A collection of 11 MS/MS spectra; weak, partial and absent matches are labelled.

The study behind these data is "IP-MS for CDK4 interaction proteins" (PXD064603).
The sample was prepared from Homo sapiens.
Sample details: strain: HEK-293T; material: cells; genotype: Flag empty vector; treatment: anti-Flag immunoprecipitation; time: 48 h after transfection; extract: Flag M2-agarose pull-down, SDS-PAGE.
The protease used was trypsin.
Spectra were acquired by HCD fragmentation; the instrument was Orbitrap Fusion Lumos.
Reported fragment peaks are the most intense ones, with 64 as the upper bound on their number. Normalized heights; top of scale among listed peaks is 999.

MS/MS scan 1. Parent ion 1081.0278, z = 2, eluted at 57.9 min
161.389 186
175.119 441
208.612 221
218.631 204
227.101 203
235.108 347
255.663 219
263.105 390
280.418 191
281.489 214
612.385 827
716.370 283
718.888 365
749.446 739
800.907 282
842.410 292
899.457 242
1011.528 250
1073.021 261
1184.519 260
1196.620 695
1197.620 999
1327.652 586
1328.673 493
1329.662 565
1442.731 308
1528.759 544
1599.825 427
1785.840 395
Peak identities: no ion series assigned
Matches: no reliable match
Neutral mass: 2160.041 Da

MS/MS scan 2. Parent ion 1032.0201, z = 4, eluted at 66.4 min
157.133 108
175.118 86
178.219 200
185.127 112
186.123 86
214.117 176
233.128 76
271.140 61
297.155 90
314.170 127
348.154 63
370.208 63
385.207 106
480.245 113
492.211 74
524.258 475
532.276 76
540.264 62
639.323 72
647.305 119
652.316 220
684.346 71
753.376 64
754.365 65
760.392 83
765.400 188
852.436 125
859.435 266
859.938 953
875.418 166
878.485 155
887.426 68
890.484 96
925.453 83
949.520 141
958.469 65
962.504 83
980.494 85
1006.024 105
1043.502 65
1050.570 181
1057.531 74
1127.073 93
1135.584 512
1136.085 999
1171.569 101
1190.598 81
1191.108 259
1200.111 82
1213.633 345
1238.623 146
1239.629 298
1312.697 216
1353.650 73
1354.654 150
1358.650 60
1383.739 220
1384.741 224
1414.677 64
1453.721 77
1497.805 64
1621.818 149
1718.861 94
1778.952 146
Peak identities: 1136.09 y21^2, 524.26 y4, 1213.63 y10, 1191.11 y22-H2O^2, 1384.74 y12+i, 1383.74 y12, 652.32 y5, 1312.70 y11, 765.40 y6, 1050.57 y9, 214.12 internal VN, 875.42 b8, 878.49 y7, 949.52 y8, 314.17 b3, 647.31 b6, 185.13 b2, 157.13 a2, 385.21 b4, 1006.02 y19^2, 1171.57 b11, 890.48 y16^2, 1127.07 y21-H2O^2, 297.16 internal PAQ, 186.12 internal VN-CO, 175.12 y1, 760.39 b7, 962.50 y18^2, 1200.11 y22^2, 532.28 b5, 492.21 internal PYSGS, 639.32 internal PAQWGV, 1043.50 b10, 1414.68 b13, 370.21 internal GVNV, 348.15 internal EAF, 271.14 internal GVN
Matches:
  ALEAFDLDPAQWGVNVQPYSGSPAN[Deamidated]LAVYTALLQPHDR: low, 60%
  ALEAFDLDPAQWGVNVQPYSGSPANLAVYTALLQPHDR via the M+1 peak: very low, 15%
Deamidation and a 13C precursor both add about 1 Da.
Neutral mass: 4124.051 Da

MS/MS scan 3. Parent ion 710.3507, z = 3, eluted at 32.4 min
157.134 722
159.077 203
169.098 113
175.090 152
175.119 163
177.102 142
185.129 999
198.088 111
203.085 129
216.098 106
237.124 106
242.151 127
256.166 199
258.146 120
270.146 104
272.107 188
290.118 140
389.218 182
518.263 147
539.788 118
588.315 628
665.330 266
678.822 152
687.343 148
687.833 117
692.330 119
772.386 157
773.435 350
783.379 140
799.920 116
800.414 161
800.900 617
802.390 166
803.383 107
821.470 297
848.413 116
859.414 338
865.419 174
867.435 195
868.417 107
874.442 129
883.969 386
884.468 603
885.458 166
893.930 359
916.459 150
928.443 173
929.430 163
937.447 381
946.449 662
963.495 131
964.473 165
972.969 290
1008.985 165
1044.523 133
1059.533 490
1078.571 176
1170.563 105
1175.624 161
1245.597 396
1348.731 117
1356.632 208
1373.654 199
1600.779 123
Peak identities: 185.13 b2, 157.13 a2, 946.45 y8, 800.90 y14^2, 884.47 b10, 1059.53 y9, 1245.60 y10, 937.45 y17^2, 893.93 y16^2, 859.41 y7, 972.97 y18^2, 665.33 y5, 1356.63 y11-NH3, 159.08 internal AS, 256.17 b3, 1373.65 y11, 867.44 b10-NH3, 389.22 y3, 865.42 y15^2, 928.44 y8-H2O, 802.39 y6, 929.43 y8-NH3, 772.39 y13^2, 678.82 y11-NH3^2, 687.34 y11^2, 518.26 y4, 242.15 internal LQ, 1600.78 y14, 258.15 y2-NH3, 198.09 internal ASG-H2O, 216.10 internal ASG
Matches:
  LAASGEGGLQE[Carbamidomethyl]LSGHFENQK: high, 90%
PTMs: carbamidomethylation on E11
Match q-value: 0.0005
Neutral mass: 2128.030 Da
Order not shown by the fragments: L1-A2, G8-L9, N18-K20

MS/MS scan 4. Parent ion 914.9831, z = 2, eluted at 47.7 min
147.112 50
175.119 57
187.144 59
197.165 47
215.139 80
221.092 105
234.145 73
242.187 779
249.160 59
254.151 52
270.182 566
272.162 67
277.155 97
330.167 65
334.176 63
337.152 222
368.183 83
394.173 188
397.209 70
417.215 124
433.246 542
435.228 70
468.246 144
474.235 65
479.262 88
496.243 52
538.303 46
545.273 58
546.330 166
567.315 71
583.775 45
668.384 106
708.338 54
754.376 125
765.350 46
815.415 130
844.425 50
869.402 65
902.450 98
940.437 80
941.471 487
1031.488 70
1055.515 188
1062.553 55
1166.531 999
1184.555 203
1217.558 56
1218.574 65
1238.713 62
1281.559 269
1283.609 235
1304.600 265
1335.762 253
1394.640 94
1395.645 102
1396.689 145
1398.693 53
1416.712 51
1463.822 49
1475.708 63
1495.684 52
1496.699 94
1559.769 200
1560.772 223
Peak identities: 1166.53 y11-H2O, 242.19 a2, 270.18 b2, 433.25 b3, 941.47 y9, 1283.61 y12, 1560.77 y14+i, 1184.56 y11, 1559.77 y14, 1055.52 y10, 546.33 b4, 468.25 y4, 221.09 internal GY, 277.16 internal YL, 234.15 y2, 567.32 y5, 397.21 y3, 474.24 internal PGGYV, 334.18 internal YVA, 249.16 internal YL-CO, 545.27 internal PGGYVA, 844.43 y8, 147.11 y1, 583.78 y11-H2O^2
Matches:
  [Carbamidomethyl]-LVYLVENPGGYVAYSK: moderate, 70%
Neutral mass: 1827.952 Da

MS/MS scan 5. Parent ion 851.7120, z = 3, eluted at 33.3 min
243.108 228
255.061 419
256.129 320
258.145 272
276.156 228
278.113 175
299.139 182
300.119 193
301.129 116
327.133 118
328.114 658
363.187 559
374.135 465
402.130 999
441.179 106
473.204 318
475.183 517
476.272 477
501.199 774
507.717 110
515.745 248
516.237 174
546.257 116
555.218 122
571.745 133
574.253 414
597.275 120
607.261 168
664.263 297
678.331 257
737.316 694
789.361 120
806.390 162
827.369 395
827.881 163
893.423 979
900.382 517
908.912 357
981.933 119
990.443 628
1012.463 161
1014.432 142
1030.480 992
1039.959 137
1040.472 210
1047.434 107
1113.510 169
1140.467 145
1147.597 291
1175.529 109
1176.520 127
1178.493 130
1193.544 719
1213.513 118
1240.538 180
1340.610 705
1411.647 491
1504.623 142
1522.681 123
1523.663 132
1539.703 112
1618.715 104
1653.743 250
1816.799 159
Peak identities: no ion series assigned
Matches: unknown
Neutral mass: 2552.114 Da

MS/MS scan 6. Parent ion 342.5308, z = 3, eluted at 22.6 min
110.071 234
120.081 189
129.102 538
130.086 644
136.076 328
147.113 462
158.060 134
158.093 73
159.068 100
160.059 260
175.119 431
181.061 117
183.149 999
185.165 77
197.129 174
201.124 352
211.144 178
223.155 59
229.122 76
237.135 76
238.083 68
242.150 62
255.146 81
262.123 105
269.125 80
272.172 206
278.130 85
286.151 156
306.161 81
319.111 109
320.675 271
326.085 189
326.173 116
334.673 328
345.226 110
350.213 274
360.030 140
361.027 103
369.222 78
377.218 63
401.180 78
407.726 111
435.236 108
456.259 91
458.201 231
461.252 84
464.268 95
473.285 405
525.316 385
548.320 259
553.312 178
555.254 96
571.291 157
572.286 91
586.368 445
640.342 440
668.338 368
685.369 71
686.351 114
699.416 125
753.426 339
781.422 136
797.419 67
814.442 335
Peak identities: 130.09 y1-NH3, 129.10 y1-H2O, 147.11 y1, 640.34 a7, 668.34 b7, 753.43 y7, 571.29 b6, 377.22 y7^2
Matches:
  LASQGNPPLK via the M+1 peak: moderate, 70%
Neutral mass: 1024.571 Da (M+1 peak)

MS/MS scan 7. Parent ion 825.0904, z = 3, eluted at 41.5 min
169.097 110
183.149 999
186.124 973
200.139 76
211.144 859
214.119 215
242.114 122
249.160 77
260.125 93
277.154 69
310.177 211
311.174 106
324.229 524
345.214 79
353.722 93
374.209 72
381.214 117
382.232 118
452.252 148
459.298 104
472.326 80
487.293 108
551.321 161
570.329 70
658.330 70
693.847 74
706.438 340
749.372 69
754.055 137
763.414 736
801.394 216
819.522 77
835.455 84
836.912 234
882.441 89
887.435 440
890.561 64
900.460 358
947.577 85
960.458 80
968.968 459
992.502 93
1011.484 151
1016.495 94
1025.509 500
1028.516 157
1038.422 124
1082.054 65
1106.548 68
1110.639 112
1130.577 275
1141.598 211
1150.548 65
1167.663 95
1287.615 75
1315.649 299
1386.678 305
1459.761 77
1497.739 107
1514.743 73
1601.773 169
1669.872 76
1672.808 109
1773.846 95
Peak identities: 183.15 internal PI-CO, 186.12 a2, 211.14 internal PI, 324.23 internal PIL, 1025.51 y18^2, 968.97 y17^2, 887.44 y16^2, 900.46 y8, 1386.68 y12, 1315.65 y11, 1130.58 y20^2, 836.91 y15^2, 801.39 y14^2, 214.12 b2, 310.18 y2, 1141.60 y10, 1601.77 y14, 551.32 y5, 1028.52 y9, 1011.48 y9-NH3, 452.25 y4, 754.06 y20^3, 242.11 internal TAS-H2O, 381.21 y3, 1672.81 y15, 487.29 internal PILY, 311.17 b3, 1016.50 y18-H2O^2, 260.13 internal TAS, 882.44 y8-H2O, 960.46 y17-NH3^2, 249.16 internal LY-CO, 693.85 y12^2, 1514.74 y13, 658.33 y11^2, 277.15 internal LY, 1082.05 y19^2
Matches:
  NVPILYTASQAC[Propionamide]LQHPDVAAYK: moderate, 75%
Neutral mass: 2472.249 Da

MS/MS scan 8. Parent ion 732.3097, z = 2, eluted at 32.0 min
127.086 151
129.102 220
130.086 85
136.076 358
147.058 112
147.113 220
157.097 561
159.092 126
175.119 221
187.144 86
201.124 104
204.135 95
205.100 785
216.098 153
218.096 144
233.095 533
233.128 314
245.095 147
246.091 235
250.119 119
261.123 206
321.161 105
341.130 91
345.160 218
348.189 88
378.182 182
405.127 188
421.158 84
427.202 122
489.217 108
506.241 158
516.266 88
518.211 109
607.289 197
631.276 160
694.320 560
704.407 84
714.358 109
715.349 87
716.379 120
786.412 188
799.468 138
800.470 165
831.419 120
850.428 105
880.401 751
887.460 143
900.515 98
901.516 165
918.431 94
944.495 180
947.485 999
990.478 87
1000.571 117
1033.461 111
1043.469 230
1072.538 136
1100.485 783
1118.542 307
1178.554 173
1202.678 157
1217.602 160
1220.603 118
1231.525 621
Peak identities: 205.10 a2, 1100.49 y9, 880.40 y7, 1231.53 y10, 694.32 y6, 233.10 b2, 136.08 Y immonium, 1043.47 y8, 129.10 y1-H2O, 147.11 y1, 607.29 y5, 378.18 y3, 506.24 y4, 159.09 W immonium, 489.22 y4-NH3, 321.16 y2, 130.09 y1-NH3, 421.16 b4
Matches:
  TMMGYWSTQGC[Propionamide]K: moderate, 75%
Neutral mass: 1462.605 Da

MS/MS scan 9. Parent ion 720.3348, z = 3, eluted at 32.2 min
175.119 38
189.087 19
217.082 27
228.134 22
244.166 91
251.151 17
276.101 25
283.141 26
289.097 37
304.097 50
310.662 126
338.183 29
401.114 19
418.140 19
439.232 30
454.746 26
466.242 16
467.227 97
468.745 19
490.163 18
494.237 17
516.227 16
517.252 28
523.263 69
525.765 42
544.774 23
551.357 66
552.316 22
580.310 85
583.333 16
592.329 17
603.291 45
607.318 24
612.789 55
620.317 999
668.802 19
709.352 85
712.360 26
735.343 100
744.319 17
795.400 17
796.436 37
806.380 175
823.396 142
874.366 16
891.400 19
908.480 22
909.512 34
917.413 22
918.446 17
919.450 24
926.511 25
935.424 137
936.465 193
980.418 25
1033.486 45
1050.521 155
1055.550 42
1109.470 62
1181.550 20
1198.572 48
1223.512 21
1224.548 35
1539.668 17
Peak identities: no ion series assigned
Matches: no reliable match
Neutral mass: 2157.983 Da

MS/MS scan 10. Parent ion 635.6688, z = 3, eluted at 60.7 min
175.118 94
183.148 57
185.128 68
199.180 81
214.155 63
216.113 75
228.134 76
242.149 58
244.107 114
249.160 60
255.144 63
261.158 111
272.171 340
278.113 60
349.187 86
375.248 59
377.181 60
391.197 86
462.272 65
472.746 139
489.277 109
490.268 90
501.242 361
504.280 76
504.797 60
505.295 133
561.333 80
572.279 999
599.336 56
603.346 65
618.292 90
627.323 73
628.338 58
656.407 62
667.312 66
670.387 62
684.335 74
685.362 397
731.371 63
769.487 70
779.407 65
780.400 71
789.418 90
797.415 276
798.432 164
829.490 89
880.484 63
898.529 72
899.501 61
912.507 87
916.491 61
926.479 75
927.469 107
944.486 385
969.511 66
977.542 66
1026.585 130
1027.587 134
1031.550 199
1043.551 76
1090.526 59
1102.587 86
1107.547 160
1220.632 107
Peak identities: 572.28 y5, 685.36 y6, 501.24 y4, 272.17 y2, 1107.55 b11, 1220.63 b12, 175.12 y1, 490.27 b5, 789.42 b8, 349.19 a4, 391.20 internal GGYI, 228.13 internal NL, 185.13 internal IA, 969.51 y9, 462.27 a5, 603.35 b6, 255.14 y2-NH3, 278.11 internal GGY, 377.18 b4, 1090.53 b11-NH3, 242.15 internal IAG
Matches:
  VGGYILGEFGNLIAGD[Carbamidomethyl]PR: moderate, 75%
Neutral mass: 1903.985 Da

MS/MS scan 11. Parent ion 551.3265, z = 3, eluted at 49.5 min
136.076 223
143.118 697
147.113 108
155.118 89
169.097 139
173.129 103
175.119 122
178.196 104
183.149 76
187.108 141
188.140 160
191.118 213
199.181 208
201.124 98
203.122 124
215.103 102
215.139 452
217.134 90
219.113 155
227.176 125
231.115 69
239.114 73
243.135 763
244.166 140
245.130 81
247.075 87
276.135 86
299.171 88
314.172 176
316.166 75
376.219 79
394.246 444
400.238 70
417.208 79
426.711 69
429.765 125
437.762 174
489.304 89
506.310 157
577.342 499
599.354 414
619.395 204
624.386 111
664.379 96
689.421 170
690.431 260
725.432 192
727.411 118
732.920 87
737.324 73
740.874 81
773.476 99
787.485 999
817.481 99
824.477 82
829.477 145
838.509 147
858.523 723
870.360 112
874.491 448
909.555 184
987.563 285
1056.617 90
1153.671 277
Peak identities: 143.12 a1, 577.34 y10^2, 1153.67 y10, 725.43 y6, 909.56 y8, 838.51 y7, 244.17 y4^2, 624.39 y5, 147.11 y1, 1056.62 y9, 299.17 b2, 732.92 y13-NH3^2, 316.17 internal PFA
Matches:
  [Carbamidomethyl]-LQSLPFALTHLNLK: low, 40%
Neutral mass: 1650.958 Da